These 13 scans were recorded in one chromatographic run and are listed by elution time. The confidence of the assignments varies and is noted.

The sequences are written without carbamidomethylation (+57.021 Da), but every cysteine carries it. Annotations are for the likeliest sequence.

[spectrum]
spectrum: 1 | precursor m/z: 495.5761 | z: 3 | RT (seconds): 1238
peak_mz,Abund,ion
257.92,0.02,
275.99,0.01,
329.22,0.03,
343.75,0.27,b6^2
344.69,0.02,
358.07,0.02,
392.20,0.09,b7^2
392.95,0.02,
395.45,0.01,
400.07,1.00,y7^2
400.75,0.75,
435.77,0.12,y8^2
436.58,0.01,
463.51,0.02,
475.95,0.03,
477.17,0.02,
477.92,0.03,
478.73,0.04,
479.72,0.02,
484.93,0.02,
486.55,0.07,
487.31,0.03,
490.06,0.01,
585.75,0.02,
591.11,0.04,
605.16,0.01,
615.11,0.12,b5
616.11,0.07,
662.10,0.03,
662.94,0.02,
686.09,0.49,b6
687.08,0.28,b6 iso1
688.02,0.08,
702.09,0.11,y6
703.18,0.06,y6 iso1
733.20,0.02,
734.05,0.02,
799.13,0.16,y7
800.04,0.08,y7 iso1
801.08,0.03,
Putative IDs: {"KEEEVAPPAEEEK": "99%"}
Error: +1.5 ppm
Cleavages seen: 3 of 12

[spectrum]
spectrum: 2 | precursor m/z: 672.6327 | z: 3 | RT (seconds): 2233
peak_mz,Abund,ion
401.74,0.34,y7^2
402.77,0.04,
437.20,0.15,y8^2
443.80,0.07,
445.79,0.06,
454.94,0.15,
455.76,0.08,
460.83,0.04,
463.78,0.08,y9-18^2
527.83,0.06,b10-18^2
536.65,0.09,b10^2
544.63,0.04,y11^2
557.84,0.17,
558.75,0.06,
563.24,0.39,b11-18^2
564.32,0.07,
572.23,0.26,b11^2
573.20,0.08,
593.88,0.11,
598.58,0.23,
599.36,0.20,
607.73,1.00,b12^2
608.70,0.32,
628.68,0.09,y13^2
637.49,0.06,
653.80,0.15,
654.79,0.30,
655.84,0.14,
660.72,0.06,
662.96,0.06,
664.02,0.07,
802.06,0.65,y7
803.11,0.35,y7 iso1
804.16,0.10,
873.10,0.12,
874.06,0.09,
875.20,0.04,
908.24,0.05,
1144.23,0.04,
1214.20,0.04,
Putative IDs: {"SHFDSWPAGSAAPTNEEGR": "90%"}
Error: -0.3 ppm
Cleavages seen: 5 of 18

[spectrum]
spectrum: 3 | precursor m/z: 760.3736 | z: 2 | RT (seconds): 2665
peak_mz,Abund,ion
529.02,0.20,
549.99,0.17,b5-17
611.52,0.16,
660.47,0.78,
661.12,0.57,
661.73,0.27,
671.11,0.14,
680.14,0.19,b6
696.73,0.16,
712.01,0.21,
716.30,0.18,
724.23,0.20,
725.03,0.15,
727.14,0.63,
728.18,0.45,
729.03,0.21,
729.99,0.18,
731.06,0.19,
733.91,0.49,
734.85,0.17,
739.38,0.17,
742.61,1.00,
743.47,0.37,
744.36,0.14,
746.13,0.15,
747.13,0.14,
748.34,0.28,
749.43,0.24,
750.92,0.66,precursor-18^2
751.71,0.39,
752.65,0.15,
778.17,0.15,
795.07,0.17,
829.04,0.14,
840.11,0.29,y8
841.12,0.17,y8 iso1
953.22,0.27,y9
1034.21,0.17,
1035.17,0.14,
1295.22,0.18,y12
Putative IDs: {"SHDNLLSYVGGETK": "60%"}

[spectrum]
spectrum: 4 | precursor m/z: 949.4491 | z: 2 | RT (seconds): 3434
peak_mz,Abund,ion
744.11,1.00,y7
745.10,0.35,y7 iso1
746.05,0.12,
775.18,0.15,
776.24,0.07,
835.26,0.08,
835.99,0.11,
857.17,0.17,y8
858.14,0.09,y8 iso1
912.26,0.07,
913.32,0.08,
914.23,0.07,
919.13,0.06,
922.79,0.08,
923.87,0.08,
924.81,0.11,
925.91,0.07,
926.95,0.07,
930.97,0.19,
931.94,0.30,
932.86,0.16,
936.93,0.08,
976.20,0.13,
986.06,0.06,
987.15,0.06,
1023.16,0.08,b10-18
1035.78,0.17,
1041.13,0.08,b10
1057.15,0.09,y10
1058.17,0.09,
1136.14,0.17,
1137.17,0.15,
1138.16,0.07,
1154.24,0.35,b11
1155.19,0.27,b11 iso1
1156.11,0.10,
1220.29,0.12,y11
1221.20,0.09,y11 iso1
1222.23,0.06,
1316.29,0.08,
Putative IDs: {"GGTFTDVYAEIPGQTEGR": "90%"}
Error: -0.9 ppm
Cleavages seen: 4 of 17

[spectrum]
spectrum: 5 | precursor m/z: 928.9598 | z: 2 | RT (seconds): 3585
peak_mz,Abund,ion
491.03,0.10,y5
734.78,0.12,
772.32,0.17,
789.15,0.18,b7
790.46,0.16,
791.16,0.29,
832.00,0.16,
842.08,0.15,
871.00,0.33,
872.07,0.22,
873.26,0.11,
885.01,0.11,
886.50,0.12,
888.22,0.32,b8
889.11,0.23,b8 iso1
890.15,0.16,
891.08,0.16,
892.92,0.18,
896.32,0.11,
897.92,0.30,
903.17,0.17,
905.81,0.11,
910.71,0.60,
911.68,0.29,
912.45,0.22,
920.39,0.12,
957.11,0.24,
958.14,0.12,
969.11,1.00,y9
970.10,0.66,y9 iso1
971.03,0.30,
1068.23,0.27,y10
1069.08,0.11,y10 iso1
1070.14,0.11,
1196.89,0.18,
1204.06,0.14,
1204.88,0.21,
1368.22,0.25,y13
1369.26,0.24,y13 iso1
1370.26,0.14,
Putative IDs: {"YILVGNEVPSYMSEGAK": "90%"}
Error: +1.3 ppm
Cleavages seen: 4 of 16

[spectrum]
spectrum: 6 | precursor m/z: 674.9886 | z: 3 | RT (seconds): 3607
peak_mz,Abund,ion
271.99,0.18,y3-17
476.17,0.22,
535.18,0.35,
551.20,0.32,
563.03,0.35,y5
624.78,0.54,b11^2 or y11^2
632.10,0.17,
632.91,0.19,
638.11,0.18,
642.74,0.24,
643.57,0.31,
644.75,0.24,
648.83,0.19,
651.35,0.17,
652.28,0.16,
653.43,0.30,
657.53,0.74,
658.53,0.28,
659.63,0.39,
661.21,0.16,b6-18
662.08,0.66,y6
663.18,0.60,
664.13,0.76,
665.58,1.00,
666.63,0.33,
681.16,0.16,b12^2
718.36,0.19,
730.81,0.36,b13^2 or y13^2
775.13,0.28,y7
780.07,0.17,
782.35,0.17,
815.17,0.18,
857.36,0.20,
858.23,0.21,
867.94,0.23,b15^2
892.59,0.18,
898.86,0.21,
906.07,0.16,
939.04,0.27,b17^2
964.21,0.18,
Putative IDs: {"YGVM[Oxidation]PDPETLEIVNCAAK": "90%"}
Error: +0.1 ppm
Cleavages seen: 5 of 17

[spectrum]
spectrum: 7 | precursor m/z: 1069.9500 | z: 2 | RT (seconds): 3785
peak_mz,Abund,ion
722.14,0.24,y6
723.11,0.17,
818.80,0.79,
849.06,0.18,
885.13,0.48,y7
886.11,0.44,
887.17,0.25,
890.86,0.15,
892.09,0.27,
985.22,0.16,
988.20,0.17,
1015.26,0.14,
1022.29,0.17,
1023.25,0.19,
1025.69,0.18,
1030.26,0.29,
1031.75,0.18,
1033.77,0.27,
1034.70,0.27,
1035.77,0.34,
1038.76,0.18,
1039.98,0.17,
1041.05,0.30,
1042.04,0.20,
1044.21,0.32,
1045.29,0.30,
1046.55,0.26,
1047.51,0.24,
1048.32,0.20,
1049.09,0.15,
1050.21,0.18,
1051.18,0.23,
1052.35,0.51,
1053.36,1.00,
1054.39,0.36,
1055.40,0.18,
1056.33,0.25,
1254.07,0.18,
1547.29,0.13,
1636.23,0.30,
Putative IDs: {"NCLSDYDSEAVYFDEGVR": "60%"}

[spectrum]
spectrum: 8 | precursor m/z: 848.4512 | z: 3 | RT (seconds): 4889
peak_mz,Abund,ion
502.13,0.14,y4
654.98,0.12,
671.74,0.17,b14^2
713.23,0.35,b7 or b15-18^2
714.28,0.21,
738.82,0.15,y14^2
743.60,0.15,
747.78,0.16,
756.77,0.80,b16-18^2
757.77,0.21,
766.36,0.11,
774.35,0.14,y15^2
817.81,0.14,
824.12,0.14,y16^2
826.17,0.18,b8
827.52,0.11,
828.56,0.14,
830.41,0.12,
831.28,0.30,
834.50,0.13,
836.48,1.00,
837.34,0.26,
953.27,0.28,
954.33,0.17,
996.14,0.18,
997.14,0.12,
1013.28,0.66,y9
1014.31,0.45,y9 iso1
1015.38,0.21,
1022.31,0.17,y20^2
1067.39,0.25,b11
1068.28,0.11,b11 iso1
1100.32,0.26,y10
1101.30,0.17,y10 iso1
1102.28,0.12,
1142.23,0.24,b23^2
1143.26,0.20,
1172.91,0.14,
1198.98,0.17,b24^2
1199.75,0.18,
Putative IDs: {"SINNANVLAVAGMSTSPETAIEILK": "90%"}
Error: +0.2 ppm
Cleavages seen: 11 of 24

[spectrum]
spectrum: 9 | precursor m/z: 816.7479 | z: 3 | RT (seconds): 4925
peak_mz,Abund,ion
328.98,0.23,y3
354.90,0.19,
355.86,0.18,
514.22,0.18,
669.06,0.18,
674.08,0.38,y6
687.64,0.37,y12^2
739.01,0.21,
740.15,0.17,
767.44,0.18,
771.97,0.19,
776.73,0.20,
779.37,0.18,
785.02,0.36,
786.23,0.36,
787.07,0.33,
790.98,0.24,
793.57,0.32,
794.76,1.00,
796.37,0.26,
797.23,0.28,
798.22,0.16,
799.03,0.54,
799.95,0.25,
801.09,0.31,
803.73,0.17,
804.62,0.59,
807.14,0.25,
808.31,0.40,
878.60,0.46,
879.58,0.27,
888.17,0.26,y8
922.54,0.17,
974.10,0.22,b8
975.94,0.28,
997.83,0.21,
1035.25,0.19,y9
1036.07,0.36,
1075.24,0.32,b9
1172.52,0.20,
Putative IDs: {"VINLFEEETPQIFTLCGQGPR": "90%"}
Error: +2.6 ppm
Cleavages seen: 6 of 20

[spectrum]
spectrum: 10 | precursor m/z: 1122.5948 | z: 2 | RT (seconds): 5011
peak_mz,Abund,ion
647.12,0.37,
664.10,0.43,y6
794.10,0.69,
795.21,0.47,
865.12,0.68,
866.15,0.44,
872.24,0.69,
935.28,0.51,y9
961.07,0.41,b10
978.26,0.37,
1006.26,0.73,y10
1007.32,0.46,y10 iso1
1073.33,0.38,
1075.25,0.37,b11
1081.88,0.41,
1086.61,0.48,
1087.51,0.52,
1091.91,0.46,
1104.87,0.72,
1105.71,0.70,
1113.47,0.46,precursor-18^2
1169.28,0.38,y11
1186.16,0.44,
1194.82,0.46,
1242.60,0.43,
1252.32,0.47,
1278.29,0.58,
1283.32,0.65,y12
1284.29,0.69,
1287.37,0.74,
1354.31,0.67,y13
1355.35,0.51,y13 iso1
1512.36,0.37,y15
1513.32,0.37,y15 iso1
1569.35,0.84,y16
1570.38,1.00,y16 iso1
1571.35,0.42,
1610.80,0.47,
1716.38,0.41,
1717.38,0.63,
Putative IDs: {"VPVTMFGGTANYASALYLAAVK": "90%"}
Error: +4.0 ppm
Cleavages seen: 8 of 21

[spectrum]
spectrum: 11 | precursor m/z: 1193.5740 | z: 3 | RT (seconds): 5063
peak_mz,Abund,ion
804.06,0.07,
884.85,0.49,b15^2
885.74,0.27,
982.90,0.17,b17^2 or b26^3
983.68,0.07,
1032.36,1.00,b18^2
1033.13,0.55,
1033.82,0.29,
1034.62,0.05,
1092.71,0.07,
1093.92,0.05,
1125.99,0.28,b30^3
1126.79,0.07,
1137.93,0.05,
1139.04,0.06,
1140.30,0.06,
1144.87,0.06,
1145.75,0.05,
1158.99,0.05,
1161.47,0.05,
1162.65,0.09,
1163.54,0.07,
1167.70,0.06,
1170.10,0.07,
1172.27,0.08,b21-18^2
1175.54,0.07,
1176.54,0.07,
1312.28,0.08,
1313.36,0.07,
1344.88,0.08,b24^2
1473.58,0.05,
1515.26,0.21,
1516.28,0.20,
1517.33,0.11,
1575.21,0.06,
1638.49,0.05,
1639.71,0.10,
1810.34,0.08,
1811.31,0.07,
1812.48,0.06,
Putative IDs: {"KLSGDDVGELHYQYYPVVPAEVVEQEMAEVGGA": "60%"}

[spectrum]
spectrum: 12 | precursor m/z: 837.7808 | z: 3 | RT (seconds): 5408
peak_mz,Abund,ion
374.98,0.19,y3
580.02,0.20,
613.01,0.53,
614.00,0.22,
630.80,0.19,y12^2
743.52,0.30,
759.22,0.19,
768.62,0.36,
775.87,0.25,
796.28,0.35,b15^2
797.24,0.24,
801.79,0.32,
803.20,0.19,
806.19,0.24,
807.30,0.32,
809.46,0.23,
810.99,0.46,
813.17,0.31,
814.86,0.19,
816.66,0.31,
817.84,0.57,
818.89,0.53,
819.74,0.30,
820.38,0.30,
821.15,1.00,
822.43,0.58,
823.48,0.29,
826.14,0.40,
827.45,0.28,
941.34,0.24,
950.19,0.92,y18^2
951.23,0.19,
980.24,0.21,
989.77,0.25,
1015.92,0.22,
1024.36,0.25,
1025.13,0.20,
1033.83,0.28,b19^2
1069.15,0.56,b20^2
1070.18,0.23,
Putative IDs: {"LEQELPWNLGATPAAFLTLANNK": "60%"}

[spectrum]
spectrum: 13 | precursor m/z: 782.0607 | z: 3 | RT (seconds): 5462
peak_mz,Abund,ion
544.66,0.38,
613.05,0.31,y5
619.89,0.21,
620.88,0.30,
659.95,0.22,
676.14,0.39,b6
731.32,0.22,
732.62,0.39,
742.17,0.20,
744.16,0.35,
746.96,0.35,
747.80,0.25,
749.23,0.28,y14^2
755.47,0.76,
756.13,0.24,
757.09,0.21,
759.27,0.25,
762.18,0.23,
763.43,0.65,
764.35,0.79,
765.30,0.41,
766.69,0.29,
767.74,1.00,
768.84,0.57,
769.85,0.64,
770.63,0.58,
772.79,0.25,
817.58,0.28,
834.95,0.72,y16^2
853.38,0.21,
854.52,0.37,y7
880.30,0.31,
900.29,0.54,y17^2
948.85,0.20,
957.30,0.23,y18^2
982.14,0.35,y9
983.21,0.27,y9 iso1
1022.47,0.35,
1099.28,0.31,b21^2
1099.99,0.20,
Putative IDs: {"GINFLMGDLDASQGALQYFGVK": "90%"}
Error: +1.4 ppm
Cleavages seen: 8 of 21

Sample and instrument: Protein digestion was performed with trypsin. Spectra were acquired by CID fragmentation. Fragments were measured at unit resolution, so match them within 0.5 m/z.